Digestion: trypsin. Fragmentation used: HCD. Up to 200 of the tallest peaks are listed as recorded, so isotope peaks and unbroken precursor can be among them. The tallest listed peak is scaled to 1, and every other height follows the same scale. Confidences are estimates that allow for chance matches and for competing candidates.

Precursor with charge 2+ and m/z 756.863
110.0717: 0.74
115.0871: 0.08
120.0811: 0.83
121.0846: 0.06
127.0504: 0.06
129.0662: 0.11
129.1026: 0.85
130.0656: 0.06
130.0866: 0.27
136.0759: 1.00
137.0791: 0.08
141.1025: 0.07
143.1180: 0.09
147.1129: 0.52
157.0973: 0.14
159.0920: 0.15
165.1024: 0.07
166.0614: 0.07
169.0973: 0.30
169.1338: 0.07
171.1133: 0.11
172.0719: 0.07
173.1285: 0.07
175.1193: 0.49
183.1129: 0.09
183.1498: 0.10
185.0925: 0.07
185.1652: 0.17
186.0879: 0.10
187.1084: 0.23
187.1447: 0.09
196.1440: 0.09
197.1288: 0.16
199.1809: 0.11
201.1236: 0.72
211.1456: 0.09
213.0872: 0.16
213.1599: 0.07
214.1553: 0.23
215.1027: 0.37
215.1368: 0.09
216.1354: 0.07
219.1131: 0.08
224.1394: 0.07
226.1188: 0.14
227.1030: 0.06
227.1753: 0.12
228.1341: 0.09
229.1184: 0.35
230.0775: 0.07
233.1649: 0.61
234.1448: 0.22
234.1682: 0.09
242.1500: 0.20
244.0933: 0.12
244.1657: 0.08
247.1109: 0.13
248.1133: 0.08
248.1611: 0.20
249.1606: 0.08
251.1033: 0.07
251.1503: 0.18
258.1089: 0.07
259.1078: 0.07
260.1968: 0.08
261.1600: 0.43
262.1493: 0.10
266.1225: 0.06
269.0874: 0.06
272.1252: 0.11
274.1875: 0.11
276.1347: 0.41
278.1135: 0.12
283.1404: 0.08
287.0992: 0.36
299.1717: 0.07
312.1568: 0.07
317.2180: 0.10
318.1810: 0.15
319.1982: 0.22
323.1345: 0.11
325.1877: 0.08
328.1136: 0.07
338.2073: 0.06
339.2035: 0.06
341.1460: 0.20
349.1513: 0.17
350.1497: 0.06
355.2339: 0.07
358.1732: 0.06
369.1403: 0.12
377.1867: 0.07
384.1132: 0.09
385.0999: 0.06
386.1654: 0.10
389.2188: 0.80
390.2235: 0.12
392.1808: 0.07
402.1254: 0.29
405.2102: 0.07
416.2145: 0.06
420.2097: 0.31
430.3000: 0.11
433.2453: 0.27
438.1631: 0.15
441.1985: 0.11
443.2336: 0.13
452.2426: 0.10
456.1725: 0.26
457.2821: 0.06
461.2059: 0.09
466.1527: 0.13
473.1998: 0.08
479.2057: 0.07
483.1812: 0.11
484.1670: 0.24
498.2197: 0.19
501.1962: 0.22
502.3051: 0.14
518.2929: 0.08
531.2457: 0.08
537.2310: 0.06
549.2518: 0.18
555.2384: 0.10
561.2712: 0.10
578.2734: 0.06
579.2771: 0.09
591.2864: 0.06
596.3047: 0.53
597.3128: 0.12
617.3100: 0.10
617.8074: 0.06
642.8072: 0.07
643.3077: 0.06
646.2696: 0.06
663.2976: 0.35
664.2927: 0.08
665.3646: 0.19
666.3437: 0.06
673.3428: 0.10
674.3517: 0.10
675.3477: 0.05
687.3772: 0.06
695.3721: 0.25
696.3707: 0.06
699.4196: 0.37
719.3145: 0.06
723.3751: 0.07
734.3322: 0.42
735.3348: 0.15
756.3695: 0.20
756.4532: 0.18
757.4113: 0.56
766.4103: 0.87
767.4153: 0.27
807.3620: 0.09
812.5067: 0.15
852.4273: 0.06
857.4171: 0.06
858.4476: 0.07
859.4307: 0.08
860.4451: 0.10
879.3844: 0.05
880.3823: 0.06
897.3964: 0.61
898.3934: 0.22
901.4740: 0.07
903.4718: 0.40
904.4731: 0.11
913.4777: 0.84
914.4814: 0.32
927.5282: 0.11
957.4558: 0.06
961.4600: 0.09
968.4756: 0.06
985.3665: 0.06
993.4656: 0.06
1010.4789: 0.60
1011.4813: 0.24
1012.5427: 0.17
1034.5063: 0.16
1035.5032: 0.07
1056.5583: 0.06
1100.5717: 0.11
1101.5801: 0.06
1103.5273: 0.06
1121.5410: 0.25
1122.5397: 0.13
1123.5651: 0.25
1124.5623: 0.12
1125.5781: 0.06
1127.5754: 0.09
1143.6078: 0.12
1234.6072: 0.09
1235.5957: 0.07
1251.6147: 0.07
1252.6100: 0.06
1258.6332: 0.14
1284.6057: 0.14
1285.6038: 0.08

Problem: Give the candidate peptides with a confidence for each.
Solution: DIYSMHTFLTER [99%]

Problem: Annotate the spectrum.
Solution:
136.0759  Imm-Y
766.4103  y6
120.0811  Imm-F
110.0717  Imm-H
201.1236  a2
175.1193  y1
903.4718  y7
229.1184  b2
767.4153  y6 13C
1121.5410  y9
498.2197  b8++
665.3646  y5
1034.5063  y8
1284.6057  y10
443.2336  y7-H2O++
1122.5397  y9 13C
904.4731  y7 13C
561.2712  y9++
452.2426  y7++
461.2059  b4-H2O
518.2929  y4
1285.6038  y10 13C
137.0791  Imm-Y 13C
405.2102  y3
392.1808  b3
642.8072  y10++
1035.5032  y8 13C
643.3077  y10++ 13C
121.0846  Imm-F 13C
1103.5273  y9-H2O

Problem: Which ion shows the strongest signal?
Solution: Peak at m/z 136.0759, assigned Imm-Y: the immonium ion of tyrosine.

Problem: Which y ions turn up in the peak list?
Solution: y1, y3, y4, y5, y6, y7, y8, y9 and y10.